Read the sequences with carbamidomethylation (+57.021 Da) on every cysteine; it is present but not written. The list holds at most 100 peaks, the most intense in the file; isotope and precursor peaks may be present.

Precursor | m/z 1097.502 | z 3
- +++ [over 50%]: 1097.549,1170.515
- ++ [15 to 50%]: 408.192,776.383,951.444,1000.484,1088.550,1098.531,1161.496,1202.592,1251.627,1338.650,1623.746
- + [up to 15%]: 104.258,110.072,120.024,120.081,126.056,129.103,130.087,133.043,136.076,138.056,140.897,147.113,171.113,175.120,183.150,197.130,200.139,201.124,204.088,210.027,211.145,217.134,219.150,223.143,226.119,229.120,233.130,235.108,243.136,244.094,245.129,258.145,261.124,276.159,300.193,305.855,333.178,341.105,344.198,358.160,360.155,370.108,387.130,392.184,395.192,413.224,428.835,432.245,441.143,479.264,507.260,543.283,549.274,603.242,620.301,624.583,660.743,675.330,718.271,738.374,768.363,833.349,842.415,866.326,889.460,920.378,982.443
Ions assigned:
147.11	y1
276.16	y2
333.18	y3
432.25	y4
675.33	y6
776.38	y7
889.46	y8
1088.55	y10
1251.63	y11
1338.65	y12
738.37	y13^2+
1170.52	y20^2+
261.12	b2
408.19	b3
507.26	b4
951.44	b8
129.10	y1-H2O
130.09	y1-NH3
258.15	y2-H2O
543.28	y5-H2O
1000.48	y9-NH3
982.44	y17-NH3^2+
233.13	a2
479.26	a4
201.12	int. SI
217.13	int. PF-CO
229.12	int. EV
235.11	int. YA
243.14	int. IE
244.09	int. DQ
245.13	int. PF
300.19	int. VSI
344.20	int. PFV
358.16	int. IED
360.16	int. DPF
603.24	int. PFDQD
718.27	int. PFDQDD
110.07	immonium H
120.08	immonium F
136.08	immonium Y
Putative peptide: YPFVSIEDPFDQDDFHSYAQLTNEVGEK
Conf.: 0.99
Next best: none in contention
Chemical formula: C149H208N34O51 | Monoisotopic mass: 3289.4728 Da | Bonds covered: 15 of 27 | Organism: Toxoplasma gondii | Precursor neutral mass: 3289.484 Da | Order taken from the database: Y1-P2, S5-D8, P9-F15, A19-Q20, N23-E24

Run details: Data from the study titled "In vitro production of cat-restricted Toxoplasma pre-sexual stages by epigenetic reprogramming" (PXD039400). The study covers Homo sapiens and Toxoplasma gondii RH. Sample conditions: strain: RH AP2XII-1 mAID / AP2XI-2 mAID; material: infected human foreskin fibroblast cells; genotype: AP2XII-1 and AP2XI-2 conditional double knockdown (auxin-inducible degron); treatment: indole-3-acetic acid (AP2 depletion); time: 48 h; medium: DMEM with 10% fetal bovine serum. The enzyme used for digestion was trypsin. Acquisition instrument: Q Exactive HF.